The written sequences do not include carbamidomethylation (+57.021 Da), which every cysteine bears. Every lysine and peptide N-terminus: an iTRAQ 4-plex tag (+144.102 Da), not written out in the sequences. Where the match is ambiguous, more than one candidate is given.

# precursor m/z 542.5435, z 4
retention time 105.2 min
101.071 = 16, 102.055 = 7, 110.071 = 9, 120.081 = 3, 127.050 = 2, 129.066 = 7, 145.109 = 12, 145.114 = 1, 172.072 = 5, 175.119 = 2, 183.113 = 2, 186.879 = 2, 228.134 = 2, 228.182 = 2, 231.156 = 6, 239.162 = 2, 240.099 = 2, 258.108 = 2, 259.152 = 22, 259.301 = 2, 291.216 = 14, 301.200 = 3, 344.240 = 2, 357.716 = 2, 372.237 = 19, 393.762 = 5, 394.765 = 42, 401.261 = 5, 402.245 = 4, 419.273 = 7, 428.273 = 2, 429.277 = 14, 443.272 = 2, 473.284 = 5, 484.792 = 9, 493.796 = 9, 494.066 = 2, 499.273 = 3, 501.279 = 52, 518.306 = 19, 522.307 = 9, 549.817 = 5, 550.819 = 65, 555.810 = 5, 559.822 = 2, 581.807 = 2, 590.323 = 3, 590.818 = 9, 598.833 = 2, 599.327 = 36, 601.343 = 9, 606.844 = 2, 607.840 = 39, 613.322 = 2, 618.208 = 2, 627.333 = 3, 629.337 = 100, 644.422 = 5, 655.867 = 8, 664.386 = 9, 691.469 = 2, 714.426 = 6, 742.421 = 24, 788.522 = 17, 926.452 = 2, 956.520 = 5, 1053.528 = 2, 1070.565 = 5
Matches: {"NLEQILNGGES[Phospho]PKQK": 0.99}
Elemental formula: C82[13C]9H156N24[15N]3O31P; Share of listed intensity explained: 75%; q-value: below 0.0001; Source protein: Striatin-3 (Strn3, Q9ERG2); Position in protein: 219-233; Taxon: Mus musculus; Order not fixed by the main ion series: L6-S11
Fragment assignments:
- 101.071: imm Q
- 102.055: imm E
- 145.109: intact tag
- 172.072: int NG
- 228.134: int LN
- 231.156: a1
- 240.099: int EQ-18
- 258.108: int EQ
- 259.152: b1
- 291.216: y1
- 344.240: a2
- 372.237: b2
- 394.765: y4^2
- 401.261: y2-18
- 402.245: y2-17
- 419.273: y2
- 429.277: y5-98^2
- 473.284: a3
- 493.796: y6-98^2
- 501.279: b3
- 522.307: y7-98^2
- 550.819: y8-98^2
- 601.343: a4
- 607.840: y9-98^2
- 629.337: b4
- 664.386: y10-98^2
- 691.469: y3
- 714.426: a5
- 742.421: b5
- 788.522: y4

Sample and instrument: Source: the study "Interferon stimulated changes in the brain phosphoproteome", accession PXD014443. Source organism: Mus musculus. Peptides were generated by digestion with trypsin. These spectra were measured on Q Exactive.